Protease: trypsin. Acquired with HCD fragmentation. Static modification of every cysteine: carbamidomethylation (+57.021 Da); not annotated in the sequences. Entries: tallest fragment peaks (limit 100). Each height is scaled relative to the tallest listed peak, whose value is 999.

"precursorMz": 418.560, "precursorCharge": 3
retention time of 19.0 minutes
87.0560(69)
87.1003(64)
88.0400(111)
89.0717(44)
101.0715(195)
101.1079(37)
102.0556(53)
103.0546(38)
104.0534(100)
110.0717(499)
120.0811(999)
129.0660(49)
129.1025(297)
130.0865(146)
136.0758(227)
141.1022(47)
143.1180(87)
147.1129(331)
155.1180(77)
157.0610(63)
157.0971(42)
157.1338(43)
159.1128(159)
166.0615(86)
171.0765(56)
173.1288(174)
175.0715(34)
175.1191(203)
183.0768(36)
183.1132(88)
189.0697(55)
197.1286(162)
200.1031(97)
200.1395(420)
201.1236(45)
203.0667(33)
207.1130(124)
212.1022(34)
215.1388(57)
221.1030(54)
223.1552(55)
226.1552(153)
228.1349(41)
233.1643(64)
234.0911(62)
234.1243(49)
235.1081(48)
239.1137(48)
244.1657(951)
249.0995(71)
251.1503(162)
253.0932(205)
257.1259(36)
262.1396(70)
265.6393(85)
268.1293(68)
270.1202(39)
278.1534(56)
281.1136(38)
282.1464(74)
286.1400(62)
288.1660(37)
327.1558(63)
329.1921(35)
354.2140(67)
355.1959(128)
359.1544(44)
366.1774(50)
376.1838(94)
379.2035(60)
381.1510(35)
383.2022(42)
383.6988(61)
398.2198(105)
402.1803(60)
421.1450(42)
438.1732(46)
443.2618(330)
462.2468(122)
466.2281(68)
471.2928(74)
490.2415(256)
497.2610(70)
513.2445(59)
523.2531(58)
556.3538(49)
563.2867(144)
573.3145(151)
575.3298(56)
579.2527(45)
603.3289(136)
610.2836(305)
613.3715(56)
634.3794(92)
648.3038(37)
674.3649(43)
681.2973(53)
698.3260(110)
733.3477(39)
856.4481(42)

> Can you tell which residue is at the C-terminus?
Lysine (K).

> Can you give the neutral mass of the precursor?
In daltons, 1252.658, from (m/z − 1.00728) × 3.

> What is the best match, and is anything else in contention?
FIHDQGLAQPK [very strong]

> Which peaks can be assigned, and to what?
88.0400: immonium D | 101.0715: immonium Q | 101.1079: immonium K | 110.0717: immonium H | 120.0811: immonium F | 129.1025: y1-H2O | 130.0865: y1-NH3 | 147.1129: y1 | 226.1552: y2-H2O | 233.1643: a2 | 244.1657: y2 | 257.1259: b4++ | 354.2140: y3-H2O | 355.1959: y3-NH3 | 366.1774: IHD internal | 381.1510: HDQ internal | 398.2198: b3 | 438.1732: HDQG internal | 443.2618: y4 | 497.2610: y9++ | 513.2445: b4 | 556.3538: y5 | 613.3715: y6 | 681.2973: b6-NH3 | 698.3260: b6 | 856.4481: y8